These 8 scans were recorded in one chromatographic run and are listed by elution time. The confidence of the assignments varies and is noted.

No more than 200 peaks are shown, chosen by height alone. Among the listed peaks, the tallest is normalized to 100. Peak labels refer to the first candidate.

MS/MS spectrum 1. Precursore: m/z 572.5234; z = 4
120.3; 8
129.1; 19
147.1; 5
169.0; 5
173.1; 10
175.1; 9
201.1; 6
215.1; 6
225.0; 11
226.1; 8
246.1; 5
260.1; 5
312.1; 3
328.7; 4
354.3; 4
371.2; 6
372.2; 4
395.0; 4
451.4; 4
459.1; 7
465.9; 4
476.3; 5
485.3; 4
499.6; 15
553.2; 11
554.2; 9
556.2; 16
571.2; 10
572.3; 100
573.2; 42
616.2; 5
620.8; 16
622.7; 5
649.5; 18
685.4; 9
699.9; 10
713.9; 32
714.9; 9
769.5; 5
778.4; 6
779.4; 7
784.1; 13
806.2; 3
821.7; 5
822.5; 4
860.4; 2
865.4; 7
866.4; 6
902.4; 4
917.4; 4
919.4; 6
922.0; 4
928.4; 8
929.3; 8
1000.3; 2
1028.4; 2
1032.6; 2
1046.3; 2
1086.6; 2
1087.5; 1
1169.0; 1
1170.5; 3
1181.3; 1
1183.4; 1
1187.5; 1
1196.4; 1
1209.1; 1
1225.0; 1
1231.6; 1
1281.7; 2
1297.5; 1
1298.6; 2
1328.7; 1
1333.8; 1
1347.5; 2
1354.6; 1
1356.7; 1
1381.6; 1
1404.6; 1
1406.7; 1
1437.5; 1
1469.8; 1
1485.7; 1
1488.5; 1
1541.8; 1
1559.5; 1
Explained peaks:
  175.1 y1 +R
  246.1 y2 +A
  328.7 y6(2+)
  499.6 y9(2+) +GRE
  556.2 y10(2+) +I
  371.2 y10(3+)
  620.8 y11(2+) +E
  685.4 y12(2+) +E
  713.9 y13(2+) +G
  476.3 y13(3+)
  778.4 y14(2+) +E
  821.7 y15(2+) +S
  865.4 y16(2+) +S
  922.0 y17(2+) +L
  860.4 b7
  917.4 b8 +G
  459.1 b8(2+)
  1046.3 b9 +E
  769.5 y14-18(2+)
  1028.4 b9-18
Ranking: {"KWELSSEGEEIGREGSHEAR as its M+1 isotope": 0.99}
Share of listed intensity explained: 28%

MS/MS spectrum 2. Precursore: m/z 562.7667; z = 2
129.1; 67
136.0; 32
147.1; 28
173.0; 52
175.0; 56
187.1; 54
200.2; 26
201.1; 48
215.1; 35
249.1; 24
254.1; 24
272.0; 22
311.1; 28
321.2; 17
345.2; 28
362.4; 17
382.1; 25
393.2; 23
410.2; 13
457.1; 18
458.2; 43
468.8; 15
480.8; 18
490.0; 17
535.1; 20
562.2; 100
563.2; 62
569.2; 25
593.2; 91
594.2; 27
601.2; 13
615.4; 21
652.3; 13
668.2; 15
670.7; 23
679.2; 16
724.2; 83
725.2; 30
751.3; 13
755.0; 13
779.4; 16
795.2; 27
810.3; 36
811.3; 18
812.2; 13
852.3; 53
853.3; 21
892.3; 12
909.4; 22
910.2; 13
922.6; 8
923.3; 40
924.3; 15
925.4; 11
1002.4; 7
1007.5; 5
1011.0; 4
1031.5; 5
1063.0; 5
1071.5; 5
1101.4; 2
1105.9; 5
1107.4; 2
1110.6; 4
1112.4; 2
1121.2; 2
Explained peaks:
  175.0 y1 +R
  393.2 y3 +FA
  593.2 y5 +AE
  724.2 y6 +M
  795.2 y7 +A
  852.3 y8 +G
  923.3 y9 +A
  201.1 b2 +EA
  272.0 b3 +A
  254.1 b3-18
  311.1 b4-18
  382.1 b5-18
  173.0 a2
  594.2 y5 M+1
  725.2 y6 M+1
  853.3 y8 M+1
  924.3 y9 M+1
Ranking: {"EAAGAMAEFAR as its M+1 isotope": 0.99}
Share of listed intensity explained: 40%

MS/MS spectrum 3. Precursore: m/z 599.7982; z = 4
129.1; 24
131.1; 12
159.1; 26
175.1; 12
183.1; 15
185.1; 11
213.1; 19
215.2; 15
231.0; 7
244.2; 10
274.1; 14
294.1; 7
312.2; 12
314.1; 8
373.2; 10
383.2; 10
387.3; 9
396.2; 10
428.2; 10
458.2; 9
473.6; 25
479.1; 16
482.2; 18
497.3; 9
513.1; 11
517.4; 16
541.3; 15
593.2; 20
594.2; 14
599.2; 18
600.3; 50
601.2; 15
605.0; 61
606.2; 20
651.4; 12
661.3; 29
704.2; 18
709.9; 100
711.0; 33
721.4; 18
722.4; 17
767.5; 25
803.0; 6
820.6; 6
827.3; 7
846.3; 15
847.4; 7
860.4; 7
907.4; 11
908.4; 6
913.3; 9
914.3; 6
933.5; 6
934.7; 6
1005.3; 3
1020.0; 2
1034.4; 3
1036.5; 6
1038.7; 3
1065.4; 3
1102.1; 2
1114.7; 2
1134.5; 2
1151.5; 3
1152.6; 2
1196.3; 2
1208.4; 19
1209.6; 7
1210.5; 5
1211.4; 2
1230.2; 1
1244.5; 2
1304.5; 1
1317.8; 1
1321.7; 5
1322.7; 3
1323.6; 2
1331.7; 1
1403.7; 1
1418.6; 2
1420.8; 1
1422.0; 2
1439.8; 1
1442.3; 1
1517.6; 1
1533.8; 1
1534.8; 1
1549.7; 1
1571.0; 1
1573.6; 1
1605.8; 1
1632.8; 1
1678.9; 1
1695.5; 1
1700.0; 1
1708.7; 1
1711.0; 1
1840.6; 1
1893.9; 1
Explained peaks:
  175.1 y1 +R
  274.1 y2 +V
  373.2 y3 +V
  593.2 y5 +GY
  721.4 y6 +K
  907.4 y7 +W
  1036.5 y8 +E
  1151.5 y9 +D
  1208.4 y10 +G
  1321.7 y11 +L
  661.3 y11(2+)
  1418.6 y12 +P
  709.9 y12(2+)
  473.6 y12(3+)
  767.5 y13(2+) +D
  803.0 y14(2+) +A
  846.3 y15(2+) +S
  704.2 b6
  396.2 b7(2+) +S
  1244.5 b12
  458.2 b4-18
  387.3 b7-18(2+)
  605.0 y10(2+) or b5
  159.1 Imm-W
  908.4 y7 M+1
  1152.6 y9 M+1
  1209.6 y10 M+1
  1322.7 y11 M+1
Ranking: {"RM[Oxidation]ATEVSADPLGDEWKGYVVR as its M+1 isotope": 0.99}
Share of listed intensity explained: 47%

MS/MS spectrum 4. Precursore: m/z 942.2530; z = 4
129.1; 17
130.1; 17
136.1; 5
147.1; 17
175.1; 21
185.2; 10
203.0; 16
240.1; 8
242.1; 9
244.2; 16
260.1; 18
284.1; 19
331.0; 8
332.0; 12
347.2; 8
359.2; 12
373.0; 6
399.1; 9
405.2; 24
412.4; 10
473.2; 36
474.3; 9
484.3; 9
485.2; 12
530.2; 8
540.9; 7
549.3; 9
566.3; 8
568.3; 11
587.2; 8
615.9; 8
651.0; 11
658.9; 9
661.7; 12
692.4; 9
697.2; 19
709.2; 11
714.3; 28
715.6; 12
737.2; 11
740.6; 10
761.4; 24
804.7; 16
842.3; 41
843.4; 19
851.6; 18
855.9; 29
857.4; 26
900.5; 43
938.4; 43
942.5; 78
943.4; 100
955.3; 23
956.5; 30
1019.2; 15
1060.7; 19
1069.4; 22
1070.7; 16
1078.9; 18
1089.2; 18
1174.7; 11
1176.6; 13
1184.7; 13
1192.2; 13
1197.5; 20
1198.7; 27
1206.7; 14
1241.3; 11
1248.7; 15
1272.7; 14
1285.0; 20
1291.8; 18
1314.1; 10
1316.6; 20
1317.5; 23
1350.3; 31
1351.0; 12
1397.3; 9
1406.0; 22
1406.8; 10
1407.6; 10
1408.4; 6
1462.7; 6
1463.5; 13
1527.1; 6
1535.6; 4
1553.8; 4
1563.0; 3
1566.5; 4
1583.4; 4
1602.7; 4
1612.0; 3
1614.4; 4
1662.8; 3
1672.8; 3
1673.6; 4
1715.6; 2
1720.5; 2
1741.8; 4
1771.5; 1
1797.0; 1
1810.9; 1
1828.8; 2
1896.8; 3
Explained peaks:
  147.1 y1 +K
  260.1 y2 +L
  359.2 y3 +V
  587.2 y5 +IN[Deamidated]
  956.5 y8 +IQQ
  1069.4 y9 +L
  1198.7 y10 +E
  1291.8 y24(2+)
  203.0 b2 +TT
  549.3 b11(2+)
  1184.7 b12 +S
  1019.2 b21(2+)
  1285.0 b26(2+)
  1406.0 b28(2+) +EL
  1462.7 b29(2+) +I
  1060.7 b31(3+) +QQ
  1810.9 b35(2+)
  129.1 y1-18
  242.1 y2-18
  185.2 b2-18
  284.1 b3-18
  485.2 b5-18
  175.1 a2
Ranking: {"TTVSNKPAQGISKKPATVGNGEDESAELIQQIN[Deamidated]VLK": 0.55, "TTVSNKPAQGISKKPATVGNGEDESAELIQ[Deamidated]QINVLK": 0.20, "TTVSNKPAQGISKKPATVGNGEDESAELIQQ[Deamidated]INVLK": 0.10, "TTVSNKPAQGISKKPATVGN[Deamidated]GEDESAELIQQINVLK": 0.10}

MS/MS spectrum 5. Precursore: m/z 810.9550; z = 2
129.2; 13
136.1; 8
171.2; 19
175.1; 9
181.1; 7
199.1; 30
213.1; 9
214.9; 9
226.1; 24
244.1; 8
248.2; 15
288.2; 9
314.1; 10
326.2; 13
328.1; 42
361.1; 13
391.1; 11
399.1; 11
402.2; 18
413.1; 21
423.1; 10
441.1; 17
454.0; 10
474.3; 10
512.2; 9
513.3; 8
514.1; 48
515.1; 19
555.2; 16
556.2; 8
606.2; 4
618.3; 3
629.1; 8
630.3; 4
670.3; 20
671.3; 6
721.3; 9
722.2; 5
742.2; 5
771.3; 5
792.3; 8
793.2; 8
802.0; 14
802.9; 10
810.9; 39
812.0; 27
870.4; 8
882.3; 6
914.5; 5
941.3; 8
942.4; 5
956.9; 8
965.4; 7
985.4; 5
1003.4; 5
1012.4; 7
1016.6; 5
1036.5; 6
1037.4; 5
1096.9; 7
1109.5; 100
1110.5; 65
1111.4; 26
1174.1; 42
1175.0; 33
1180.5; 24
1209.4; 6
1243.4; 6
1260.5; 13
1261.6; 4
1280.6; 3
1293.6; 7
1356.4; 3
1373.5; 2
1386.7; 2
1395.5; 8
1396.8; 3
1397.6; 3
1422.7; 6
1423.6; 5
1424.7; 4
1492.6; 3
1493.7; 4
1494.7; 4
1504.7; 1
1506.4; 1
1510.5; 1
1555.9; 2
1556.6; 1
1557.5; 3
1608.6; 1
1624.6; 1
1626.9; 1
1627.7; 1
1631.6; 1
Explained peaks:
  175.1 y1 +R
  288.2 y2 +L
  514.1 y4 +PQ[Deamidated]
  629.1 y5 +D
  870.4 y7 +QL
  941.3 y8 +A
  1012.4 y9 +A
  1109.5 y10 +P
  555.2 y10(2+)
  1180.5 y11 +A
  1293.6 y12 +I
  1422.7 y13 +E
  199.1 b2 +VV
  328.1 b3 +E
  441.1 b4 +I
  512.2 b5 +A
  399.1 y3-18
  1504.7 y14-17
  181.1 b2-18
  423.1 b4-18
  171.2 a2
  413.1 a4
  802.0 p-18(2+)
  515.1 y4 M+1
  630.3 y5 M+1
  942.4 y8 M+1
  1110.5 y10 M+1
  1423.6 y13 M+1
Ranking: {"VVEIAPAAQLDPQ[Deamidated]LR": 0.95}
Share of listed intensity explained: 48%

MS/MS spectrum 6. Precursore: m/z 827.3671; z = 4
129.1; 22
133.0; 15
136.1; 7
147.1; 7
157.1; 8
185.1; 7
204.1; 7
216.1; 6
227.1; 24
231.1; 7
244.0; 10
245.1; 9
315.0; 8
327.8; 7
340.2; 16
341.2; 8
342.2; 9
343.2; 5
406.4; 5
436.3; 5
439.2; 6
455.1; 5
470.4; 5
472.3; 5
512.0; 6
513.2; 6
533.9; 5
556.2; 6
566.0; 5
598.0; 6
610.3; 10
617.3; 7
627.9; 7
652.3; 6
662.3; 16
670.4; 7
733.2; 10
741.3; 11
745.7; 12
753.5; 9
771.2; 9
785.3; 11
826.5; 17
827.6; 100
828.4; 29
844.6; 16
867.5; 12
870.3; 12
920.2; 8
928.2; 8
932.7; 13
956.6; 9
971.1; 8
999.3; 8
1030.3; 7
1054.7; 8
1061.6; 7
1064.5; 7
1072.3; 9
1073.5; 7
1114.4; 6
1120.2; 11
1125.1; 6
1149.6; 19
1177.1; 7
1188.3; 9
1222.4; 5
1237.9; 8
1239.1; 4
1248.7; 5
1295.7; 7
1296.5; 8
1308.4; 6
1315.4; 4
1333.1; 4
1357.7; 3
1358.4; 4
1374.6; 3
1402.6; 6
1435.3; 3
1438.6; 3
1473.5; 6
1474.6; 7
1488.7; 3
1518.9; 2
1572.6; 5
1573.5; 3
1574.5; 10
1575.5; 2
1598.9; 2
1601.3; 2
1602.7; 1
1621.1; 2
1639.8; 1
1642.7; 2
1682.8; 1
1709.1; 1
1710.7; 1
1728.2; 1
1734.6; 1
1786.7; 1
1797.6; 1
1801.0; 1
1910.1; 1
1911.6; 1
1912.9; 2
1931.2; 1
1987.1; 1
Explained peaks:
  133.0 y1 +N
  204.1 y2 +A
  662.3 y6
  733.2 y7 +A
  1295.7 y12
  867.5 y16(2+)
  1574.5 y28(2+)
  741.3 b7
  870.3 b8 +E
  999.3 b9 +E
  1358.4 b12 +EDD
  1473.5 b13 +D
  1572.6 b14 +V
  1911.6 b17 +PEL
  956.6 b17(2+)
  1222.4 b22(2+)
  610.3 b6-18
  1573.5 b14 M+1
Ranking: {"ASKPEDIEEEDDDVPELVGNFDEASKNEAN as its M+1 isotope": 0.98}
Share of listed intensity explained: 18%

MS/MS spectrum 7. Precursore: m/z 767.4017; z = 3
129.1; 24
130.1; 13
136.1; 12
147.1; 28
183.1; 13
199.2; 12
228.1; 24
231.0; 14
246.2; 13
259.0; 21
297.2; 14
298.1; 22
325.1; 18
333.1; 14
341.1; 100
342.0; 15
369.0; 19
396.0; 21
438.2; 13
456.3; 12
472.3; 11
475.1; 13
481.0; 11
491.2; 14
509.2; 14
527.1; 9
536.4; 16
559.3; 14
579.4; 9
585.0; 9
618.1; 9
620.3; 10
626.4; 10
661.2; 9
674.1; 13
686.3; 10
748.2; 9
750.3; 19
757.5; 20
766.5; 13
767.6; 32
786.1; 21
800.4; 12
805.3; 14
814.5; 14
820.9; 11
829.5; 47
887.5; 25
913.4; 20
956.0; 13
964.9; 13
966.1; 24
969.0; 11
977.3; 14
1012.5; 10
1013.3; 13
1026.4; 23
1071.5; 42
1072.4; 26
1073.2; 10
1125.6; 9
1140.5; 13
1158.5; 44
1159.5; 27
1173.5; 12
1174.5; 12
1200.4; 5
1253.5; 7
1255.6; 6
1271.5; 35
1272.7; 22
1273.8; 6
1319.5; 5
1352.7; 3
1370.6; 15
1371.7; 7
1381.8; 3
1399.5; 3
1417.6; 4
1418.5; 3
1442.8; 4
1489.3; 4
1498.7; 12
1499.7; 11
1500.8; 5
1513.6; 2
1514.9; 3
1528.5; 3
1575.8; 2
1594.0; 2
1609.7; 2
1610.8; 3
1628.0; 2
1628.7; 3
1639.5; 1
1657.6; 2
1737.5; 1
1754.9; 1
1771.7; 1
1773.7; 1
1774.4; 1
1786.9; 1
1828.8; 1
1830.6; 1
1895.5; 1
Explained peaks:
  147.1 y1 +K
  246.2 y2 +V
  472.3 y4 +LL
  559.3 y5 +S
  1071.5 y9
  536.4 y9(2+)
  1158.5 y10 +S
  1271.5 y11 +I
  1370.6 y12 +V
  686.3 y12(2+)
  1498.7 y14 +GA
  750.3 y14(2+)
  887.5 y16(2+) +FQ
  298.1 b3 +LD[Dehydrated]S
  369.0 b4 +A
  527.1 b6 +SA
  674.1 b7 +F
  1828.8 b18
  341.1 y3-18
  1140.5 y10-18
  1253.5 y11-18
  1352.7 y12-18
  438.2 b5-18
  509.2 b6-18
  183.1 a2
  1072.4 y9 M+1
  1159.5 y10 M+1
  1272.7 y11 M+1
  1371.7 y12 M+1
  1499.7 y14 M+1
Ranking: {"LD[Dehydrated]SASAFQGAVISPHYDSLLVK": 0.40, "LDS[Dehydrated]ASAFQGAVISPHYDSLLVK": 0.30, "LDSAS[Dehydrated]AFQGAVISPHYDSLLVK": 0.15, "anything else": 0.15}

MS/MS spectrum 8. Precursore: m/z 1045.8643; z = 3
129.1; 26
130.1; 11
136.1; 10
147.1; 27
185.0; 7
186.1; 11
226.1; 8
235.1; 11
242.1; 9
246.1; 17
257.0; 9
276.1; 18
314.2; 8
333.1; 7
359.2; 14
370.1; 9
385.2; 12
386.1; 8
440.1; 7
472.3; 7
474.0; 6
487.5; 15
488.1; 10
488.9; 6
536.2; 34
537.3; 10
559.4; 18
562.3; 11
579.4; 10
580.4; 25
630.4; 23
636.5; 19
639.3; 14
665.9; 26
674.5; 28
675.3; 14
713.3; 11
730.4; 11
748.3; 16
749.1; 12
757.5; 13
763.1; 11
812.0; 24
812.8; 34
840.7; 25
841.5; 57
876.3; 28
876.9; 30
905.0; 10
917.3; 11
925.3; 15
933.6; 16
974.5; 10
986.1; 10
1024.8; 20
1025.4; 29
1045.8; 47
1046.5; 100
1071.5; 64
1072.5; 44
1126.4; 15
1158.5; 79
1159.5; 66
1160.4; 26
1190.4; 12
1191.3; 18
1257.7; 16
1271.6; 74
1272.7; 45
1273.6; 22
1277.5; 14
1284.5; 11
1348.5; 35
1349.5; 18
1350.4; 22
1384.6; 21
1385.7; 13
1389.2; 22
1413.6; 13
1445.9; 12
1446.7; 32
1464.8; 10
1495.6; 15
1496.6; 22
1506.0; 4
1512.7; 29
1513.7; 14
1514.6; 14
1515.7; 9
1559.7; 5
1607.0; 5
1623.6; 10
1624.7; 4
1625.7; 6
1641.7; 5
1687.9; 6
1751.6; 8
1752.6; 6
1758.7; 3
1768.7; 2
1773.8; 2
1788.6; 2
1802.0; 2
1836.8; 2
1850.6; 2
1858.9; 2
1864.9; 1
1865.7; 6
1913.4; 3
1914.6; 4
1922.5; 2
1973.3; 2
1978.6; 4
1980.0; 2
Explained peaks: -
Ranking: none found

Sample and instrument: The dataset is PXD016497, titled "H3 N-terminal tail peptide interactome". Material from Xenopus laevis was analysed. Experimental condition: material: egg extract; extract: biotinylated H3.3 N-terminal tail peptide pull-down, streptavidin beads. Proteolysis was carried out with trypsin. Mass spectrometer Orbitrap Fusion, fragmentation HCD. Expect fragment mass errors of up to 0.5 m/z.